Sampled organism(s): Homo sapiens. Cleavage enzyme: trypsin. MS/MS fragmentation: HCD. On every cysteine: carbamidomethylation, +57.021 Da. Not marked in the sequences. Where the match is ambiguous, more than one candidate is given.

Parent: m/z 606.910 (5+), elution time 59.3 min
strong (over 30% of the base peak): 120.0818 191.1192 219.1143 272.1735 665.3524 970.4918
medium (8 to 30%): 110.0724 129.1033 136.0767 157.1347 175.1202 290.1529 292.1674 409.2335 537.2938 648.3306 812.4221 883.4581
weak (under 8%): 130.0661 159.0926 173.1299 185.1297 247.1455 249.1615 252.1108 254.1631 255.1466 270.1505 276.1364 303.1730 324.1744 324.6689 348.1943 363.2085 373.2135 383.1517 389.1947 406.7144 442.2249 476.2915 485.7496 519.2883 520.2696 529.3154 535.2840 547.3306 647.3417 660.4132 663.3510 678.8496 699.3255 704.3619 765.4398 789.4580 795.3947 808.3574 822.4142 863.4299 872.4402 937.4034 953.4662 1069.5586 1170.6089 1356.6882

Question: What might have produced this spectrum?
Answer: AFALYKAIEEGVNHMWTVSAFQQHPR
Probability: 0.99

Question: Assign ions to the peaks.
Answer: 110.0724 (immonium H) | 120.0818 (immonium F) | 136.0767 (immonium Y) | 157.1347 (int(AL-CO)) | 159.0926 (immonium W) | 175.1202 (y1) | 185.1297 (int(AL)) | 191.1192 (a2) | 219.1143 (b2) | 252.1108 (int(NH)) | 254.1631 (y2-H2O) | 255.1466 (y2-NH3) | 272.1735 (y2) | 276.1364 (int(FQ)) | 290.1529 (b3) | 292.1674 (int(YK)) | 324.6689 (y5-NH3^2) | 348.1943 (int(ALY)) | 383.1517 (int(NHM)) | 406.7144 (y6^2) | 409.2335 (y3) | 476.2915 (int(ALYK)) | 485.7496 (y8^2) | 520.2696 (y4-NH3) | 535.2840 (y9^2) | 537.2938 (y4) | 648.3306 (y5-NH3) | 665.3524 (y5) | 678.8496 (y11^2) | 765.4398 (b7) | 795.3947 (y6-NH3) | 812.4221 (y6) | 822.4142 (y21^3) | 883.4581 (y7) | 953.4662 (y8-NH3) | 970.4918 (y8) | 1069.5586 (y9) | 1170.6089 (y10) | 1356.6882 (y11)